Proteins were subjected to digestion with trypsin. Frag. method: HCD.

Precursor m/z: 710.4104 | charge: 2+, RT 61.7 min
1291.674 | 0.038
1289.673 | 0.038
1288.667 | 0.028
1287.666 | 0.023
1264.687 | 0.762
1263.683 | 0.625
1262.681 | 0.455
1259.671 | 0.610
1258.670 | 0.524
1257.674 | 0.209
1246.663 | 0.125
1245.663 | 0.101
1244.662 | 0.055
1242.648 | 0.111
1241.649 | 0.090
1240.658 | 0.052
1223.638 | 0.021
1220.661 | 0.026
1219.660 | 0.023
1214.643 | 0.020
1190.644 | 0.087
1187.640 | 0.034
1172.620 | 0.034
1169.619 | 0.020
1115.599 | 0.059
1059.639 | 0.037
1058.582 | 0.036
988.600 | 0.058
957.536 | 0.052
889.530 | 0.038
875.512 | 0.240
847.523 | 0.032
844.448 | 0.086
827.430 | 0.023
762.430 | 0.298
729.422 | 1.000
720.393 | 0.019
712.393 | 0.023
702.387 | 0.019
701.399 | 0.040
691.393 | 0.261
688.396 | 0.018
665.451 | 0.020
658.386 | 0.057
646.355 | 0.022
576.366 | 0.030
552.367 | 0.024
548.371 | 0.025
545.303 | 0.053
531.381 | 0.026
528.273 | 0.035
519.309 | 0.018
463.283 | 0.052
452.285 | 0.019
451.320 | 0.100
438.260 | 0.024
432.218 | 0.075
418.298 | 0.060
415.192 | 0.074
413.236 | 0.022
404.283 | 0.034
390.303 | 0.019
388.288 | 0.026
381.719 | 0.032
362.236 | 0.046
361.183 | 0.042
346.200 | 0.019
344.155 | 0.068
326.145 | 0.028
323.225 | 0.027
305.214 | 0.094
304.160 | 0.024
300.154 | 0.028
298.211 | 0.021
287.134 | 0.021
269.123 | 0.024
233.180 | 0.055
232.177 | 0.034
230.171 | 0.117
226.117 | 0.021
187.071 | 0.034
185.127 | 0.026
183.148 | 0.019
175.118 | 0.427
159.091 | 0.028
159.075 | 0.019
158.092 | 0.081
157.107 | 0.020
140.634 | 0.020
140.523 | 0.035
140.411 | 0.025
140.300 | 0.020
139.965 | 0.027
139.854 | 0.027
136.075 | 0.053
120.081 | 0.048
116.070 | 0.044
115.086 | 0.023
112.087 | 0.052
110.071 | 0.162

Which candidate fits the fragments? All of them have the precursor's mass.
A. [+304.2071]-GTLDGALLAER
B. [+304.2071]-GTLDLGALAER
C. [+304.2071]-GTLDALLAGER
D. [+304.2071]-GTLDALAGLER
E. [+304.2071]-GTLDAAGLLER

C

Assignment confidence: very strong, 99%
Fragment ions:
729.42 y7
175.12 y1
762.43 b5
691.39 b4
875.51 b6
305.21 intact tag
844.45 y8
158.09 y1-NH3
432.22 y4
415.19 y4-NH3
344.16 y3-NH3
988.60 b7
658.39 y6
545.30 y5
112.09 Imm-R-NH3
957.54 y9
463.28 b2
362.24 b1
361.18 y3
701.40 prec-H2O++
1059.64 b8
1058.58 y10
528.27 y5-NH3
847.52 a6
576.37 b3
300.15 int LDA
548.37 a3
304.16 y2
827.43 y8-NH3
712.39 y7-NH3
413.24 int LDAL
298.21 int ALL
287.13 y2-NH3
157.11 y1-H2O